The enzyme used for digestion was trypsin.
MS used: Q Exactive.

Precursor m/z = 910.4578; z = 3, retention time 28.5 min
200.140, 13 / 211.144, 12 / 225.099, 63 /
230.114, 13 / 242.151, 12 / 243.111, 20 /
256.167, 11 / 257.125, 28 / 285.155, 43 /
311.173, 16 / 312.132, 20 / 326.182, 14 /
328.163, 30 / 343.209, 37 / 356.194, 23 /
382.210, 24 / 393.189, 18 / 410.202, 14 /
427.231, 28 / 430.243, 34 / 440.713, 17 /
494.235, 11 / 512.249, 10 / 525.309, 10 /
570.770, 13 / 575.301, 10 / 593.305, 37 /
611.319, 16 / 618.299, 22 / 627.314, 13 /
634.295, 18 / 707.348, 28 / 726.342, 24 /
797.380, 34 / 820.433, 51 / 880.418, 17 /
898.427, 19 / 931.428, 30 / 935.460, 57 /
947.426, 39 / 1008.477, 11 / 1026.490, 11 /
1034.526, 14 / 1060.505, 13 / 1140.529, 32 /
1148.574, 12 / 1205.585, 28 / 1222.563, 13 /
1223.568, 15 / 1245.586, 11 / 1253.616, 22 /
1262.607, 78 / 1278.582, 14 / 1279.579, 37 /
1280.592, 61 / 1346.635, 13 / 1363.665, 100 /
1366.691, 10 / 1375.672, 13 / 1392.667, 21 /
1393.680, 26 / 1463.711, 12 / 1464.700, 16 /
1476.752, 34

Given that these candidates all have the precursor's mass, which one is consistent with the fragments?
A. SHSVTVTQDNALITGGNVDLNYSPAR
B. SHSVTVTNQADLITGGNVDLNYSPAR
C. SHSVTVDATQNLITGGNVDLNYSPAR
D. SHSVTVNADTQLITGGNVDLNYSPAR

C fits best.

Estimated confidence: 99%
Interpreted peaks: y13 = 1363.665 | y12 = 1262.607 | b2 = 225.099 | y8 = 935.460 | y7 = 820.433 | y3 = 343.209 | y5 = 593.305 | b8 = 797.380 | y14 = 1476.752 | y4 = 430.243 | b11 = 1140.529 | internal GGNV = 328.163 | y6 = 707.348 | y11 = 1205.585 | b7 = 726.342 | internal QNL = 356.194 | b12-H2O^2+ = 618.299 | b12 = 1253.616 | internal QN = 243.111 | b3 = 312.132 | b9 = 898.427 | b4-H2O = 393.189 | b9-H2O^2+ = 440.713 | b9-H2O = 880.418 | b6 = 611.319 | y9 = 1034.526 | y3-NH3 = 326.182 | b11^2+ = 570.770 | b21-NH3^2+ = 1060.505 | internal TQ = 230.114 | y13-NH3 = 1346.635 | b12^2+ = 627.314 | y10 = 1148.574 | b5-H2O = 494.235 | b10 = 1026.490 | b10-H2O = 1008.477 | y12-NH3 = 1245.586 | b5 = 512.249 | b13 = 1366.691 | y5-H2O = 575.301